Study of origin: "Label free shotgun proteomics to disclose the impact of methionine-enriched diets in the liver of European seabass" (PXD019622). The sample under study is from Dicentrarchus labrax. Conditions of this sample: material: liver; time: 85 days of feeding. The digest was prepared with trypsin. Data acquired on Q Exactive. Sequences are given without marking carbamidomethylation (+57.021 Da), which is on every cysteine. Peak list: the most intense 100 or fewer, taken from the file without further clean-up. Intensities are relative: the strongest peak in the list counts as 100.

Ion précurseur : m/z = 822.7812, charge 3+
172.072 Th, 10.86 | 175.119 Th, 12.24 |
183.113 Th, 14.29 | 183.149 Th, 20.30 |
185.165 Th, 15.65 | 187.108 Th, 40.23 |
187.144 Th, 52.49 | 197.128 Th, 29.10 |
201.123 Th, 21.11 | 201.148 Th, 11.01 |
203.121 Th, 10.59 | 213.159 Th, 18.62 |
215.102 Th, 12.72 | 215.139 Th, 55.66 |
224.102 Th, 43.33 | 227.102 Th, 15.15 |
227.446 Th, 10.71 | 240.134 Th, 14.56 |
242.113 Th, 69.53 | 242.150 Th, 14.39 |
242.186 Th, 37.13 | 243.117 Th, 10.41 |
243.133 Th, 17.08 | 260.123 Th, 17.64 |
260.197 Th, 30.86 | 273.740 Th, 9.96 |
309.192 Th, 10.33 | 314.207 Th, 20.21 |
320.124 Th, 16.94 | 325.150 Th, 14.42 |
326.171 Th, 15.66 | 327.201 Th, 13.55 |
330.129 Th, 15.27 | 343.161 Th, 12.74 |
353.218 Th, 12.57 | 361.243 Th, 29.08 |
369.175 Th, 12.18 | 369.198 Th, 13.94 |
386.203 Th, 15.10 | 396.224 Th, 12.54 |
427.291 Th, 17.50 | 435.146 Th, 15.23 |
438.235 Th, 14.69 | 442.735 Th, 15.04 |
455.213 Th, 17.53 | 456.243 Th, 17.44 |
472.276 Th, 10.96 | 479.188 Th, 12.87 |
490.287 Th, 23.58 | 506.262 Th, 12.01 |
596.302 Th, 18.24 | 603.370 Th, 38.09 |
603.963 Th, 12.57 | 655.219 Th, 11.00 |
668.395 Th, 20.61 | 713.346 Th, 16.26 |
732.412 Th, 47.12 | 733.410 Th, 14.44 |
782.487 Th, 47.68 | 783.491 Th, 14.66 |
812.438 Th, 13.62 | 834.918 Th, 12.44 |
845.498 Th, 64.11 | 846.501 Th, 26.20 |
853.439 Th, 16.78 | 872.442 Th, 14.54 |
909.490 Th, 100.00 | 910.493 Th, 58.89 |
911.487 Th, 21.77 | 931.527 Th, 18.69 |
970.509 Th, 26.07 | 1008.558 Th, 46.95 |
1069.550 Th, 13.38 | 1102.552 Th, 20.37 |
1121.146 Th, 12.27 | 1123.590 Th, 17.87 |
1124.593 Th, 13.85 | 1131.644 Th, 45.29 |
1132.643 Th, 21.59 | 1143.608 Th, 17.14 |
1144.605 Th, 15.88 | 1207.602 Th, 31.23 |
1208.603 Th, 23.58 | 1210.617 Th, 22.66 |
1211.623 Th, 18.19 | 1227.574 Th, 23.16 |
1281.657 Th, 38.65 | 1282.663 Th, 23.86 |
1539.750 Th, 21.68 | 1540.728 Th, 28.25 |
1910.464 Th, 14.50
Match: GTTITLVLKEEASDYLELETIK
Certainty: 0.99
Could also be: none
Monoisotopic mass: 2465.3153 Da
Precursor error: +2.6 ppm
Explained intensity: 34%
Bond coverage: 12 of 21
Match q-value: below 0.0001
Order not fixed by the main ion series: G1-T3, I4-K9, I21-K22
Labelled peaks:
- b3-H2O, 242.113
- y2-H2O, 242.186
- b3-H2O isotope, 243.117
- b3, 260.123
- y2, 260.197
- int TLV, 314.207
- int EEA, 330.129
- y3, 361.243
- int ITLV, 427.291
- b5-H2O, 456.243
- y4-H2O, 472.276
- y4, 490.287
- y5, 603.370
- b7-H2O, 668.395
- y6, 732.412
- y6 isotope, 733.410
- y7, 845.498
- y7 isotope, 846.501
- y8, 1008.558
- y9, 1123.590
- y9 isotope, 1124.593
- y10, 1210.617
- y10 isotope, 1211.623
- y11, 1281.657
- y11 isotope, 1282.663
- y13, 1539.750